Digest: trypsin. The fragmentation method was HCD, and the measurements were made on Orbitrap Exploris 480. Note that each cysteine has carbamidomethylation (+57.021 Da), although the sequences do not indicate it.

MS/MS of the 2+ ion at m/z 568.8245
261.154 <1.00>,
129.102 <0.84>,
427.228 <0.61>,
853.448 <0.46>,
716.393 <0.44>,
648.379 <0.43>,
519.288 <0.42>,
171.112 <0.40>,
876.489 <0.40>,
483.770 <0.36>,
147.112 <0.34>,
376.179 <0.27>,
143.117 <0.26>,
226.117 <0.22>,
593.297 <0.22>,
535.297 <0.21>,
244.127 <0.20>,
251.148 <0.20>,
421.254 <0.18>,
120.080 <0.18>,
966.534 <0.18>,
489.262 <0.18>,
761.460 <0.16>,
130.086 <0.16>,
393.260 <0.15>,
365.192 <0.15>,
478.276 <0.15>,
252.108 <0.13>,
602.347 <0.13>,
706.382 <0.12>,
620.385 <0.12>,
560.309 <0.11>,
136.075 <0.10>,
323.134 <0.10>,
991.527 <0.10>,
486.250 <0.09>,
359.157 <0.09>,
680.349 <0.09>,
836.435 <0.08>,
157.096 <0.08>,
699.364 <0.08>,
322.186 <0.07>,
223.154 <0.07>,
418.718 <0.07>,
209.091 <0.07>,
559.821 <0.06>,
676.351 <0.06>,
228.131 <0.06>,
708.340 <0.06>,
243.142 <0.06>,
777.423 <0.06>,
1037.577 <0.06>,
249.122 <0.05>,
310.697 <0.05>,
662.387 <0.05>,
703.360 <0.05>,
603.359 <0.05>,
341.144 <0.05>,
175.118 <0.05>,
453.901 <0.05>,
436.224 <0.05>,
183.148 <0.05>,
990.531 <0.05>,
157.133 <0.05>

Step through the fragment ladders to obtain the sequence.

Precursor (2+) at m/z 568.8245: neutral mass 1135.634 Da.

Stepping through the y ions from the C-terminus, beginning from water plus a proton (19.018):
y1 147.112: +128.094 = K
y2 261.154: +114.042 = N
y3 376.179: +115.025 = D
y4 489.262: +113.083 = L/I
y5 602.347: +113.085 = L/I
y6 716.393: +114.046 = N
y7 853.448: +137.055 = H
y8 966.534: +113.086 = L/I
y9 1037.577: +71.043 = A
Last y ion to MH+: 99.06 = V

The b-ion series, read from the N-terminus, with a start of 1.007 (one proton):
b2 171.112: +170.105 = maybe A + V, or G + L/I; order not shown
b4 421.254: +250.142 = maybe H + L/I; order not shown
b5 535.297: +114.043 = N
b6 648.379: +113.082 = L/I
b7 761.460: +113.081 = L/I
b8 876.489: +115.029 = D
b9 990.531: +114.042 = N
Subtract the last b ion from the whole peptide (MH+, less water): 128.10 = K

Spectrum assigned to VALHNLIDNK (calc. 1135.635 Da). The steps do not tell L from I, so the letters chosen there are not shown by the ladders.

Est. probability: 0.99
Ion assignments:
129.102,y1-18
130.086,y1-17
143.117,a2
147.112,y1
171.112,b2
223.154,int(LH-28)
228.131,int(NL)
243.142,y2-18
244.127,y2-17
251.148,int(LH)
252.108,int(HN)
261.154,y2
322.186,int(ALH)
359.157,y3-17
365.192,int(LHN)
376.179,y3
393.260,a4
418.718,y7-17^2+
421.254,b4
427.228,y7^2+
478.276,int(LHNL)
483.770,y8^2+
489.262,y4
519.288,y9^2+
535.297,b5
559.821,parent-18^2+
560.309,parent-17^2+
602.347,y5
620.385,a6
648.379,b6
699.364,y6-17
716.393,y6
761.460,b7
853.448,y7
876.489,b8
966.534,y8
990.531,b9
1037.577,y9